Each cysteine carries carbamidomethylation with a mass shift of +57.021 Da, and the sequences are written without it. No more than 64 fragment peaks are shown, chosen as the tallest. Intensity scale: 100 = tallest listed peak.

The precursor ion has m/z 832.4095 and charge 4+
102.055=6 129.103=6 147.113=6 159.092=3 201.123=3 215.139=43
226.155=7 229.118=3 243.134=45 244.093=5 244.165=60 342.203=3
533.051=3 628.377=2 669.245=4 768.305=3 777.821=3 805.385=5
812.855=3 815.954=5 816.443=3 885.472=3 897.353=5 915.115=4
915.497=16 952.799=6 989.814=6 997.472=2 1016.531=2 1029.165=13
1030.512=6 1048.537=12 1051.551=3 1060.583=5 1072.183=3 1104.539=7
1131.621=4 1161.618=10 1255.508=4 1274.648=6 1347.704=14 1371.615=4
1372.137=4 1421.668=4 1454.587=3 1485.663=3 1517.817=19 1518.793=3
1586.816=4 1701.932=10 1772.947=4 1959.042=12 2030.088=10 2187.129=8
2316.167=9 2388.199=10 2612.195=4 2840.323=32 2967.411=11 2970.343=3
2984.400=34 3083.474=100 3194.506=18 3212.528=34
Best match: IEVENCGHAESAAEGAALGIWLYQELRDPK
Probability: 50%
Alternative assignments: IEVENCGHAESAAEGAALGIWIYQELRDPK (50%)
The I/L forms fit the peaks equally well.
Precursor neutral mass: 3325.609 Da
Assigned peaks for the first candidate: 102.055 (imm(E)), 129.103 (y1-H2O), 147.113 (y1), 159.092 (imm(W)), 201.123 (internal EV-CO), 215.139 (a2), 226.155 (y2-H2O), 229.118 (internal EV), 243.134 (b2), 244.093 (internal EN), 244.165 (y2), 342.203 (b3), 628.377 (y5), 777.821 (b15++), 815.954 (y13++), 885.472 (y7), 915.497 (y16++), 952.799 (y26+++), 1030.512 (y8-H2O), 1048.537 (y8), 1161.618 (y9), 1347.704 (y10), 1517.817 (y12), 1701.932 (y14), 1772.947 (y15), 1959.042 (y17), 2030.088 (y18), 2388.199 (y22), 2967.411 (y27-H2O), 3083.474 (b28)

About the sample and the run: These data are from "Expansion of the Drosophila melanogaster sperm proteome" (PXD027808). Material from Drosophila melanogaster was analysed. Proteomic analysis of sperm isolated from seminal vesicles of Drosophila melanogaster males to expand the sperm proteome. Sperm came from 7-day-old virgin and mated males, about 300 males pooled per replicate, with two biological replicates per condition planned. The proteins underwent trypsin digestion. Data were collected on Q Exactive.